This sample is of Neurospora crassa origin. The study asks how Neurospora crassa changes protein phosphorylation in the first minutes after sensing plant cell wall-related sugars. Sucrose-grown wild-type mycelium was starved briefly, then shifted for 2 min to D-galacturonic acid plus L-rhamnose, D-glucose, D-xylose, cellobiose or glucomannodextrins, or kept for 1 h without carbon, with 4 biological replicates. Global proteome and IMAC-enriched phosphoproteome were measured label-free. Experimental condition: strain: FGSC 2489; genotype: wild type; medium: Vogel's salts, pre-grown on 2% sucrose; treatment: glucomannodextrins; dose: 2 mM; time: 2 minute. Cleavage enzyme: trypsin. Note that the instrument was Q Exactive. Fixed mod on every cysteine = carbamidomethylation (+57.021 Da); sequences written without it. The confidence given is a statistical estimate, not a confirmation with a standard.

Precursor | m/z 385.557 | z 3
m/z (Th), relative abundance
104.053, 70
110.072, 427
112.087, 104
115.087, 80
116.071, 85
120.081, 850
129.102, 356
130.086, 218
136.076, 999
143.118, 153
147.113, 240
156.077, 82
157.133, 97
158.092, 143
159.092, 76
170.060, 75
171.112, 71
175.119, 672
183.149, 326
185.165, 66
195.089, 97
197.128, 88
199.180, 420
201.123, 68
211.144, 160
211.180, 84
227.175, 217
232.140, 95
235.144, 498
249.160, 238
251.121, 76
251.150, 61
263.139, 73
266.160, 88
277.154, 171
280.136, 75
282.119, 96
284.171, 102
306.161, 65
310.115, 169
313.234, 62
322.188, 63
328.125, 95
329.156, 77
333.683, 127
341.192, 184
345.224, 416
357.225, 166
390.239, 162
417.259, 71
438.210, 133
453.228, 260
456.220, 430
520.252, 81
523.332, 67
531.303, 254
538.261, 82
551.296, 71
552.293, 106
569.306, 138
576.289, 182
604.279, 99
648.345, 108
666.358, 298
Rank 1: LLYVPLN[+0.9840]GHK (prob. 99%)
Mods: deamidation on N7
Calculated mass: 1153.6495 Da
Bond coverage: 8 of 9
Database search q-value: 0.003
From protein: Fso1 (so, Q7SDK1)
Residues the ladder does not order: none
What each peak is: [(136.08, "imm. Y"), (456.22, "y4"), (110.07, "imm. H"), (199.18, "a2"), (129.10, "y1-H2O"), (666.36, "y6"), (147.11, "y1"), (130.09, "y1-NH3"), (227.18, "b2"), (341.19, "y3"), (310.12, "internal N[+0.9840]GH"), (390.24, "b3"), (569.31, "y5"), (438.21, "y4-H2O"), (333.68, "y6^2"), (284.17, "y2"), (266.16, "y2-H2O"), (520.25, "internal PLN[+0.9840]GH")]